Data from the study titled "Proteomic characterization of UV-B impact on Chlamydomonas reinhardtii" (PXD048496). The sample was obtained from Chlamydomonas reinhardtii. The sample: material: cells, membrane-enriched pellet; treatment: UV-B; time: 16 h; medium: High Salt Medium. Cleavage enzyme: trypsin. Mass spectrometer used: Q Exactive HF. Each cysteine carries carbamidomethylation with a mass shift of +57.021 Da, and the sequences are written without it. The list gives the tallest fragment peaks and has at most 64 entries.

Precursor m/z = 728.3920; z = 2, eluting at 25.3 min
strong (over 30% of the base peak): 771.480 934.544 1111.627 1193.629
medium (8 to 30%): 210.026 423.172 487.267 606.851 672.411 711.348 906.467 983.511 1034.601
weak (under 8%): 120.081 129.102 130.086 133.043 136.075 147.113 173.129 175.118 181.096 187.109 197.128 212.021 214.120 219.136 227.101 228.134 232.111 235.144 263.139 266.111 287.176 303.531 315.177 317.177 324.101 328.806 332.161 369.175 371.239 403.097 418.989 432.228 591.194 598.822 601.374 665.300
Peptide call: VYCVYVAIGQKR
Est. probability: 0.99
Not ruled out: none
Modified residues: only the fixed ones; Explained intensity: 50%; Source protein: ATP synthase subunit alpha (atpA, Q96550); Protein positions: 262-273
Annotation: 175.12 is y1, 601.37 is y5, 672.41 is y6, 771.48 is y7, 934.54 is y8, 1193.63 is y10, 263.14 is b2, 423.17 is b3, 235.14 is a2, 324.10 is int YC, 133.04 is imm C(cam), 136.08 is imm Y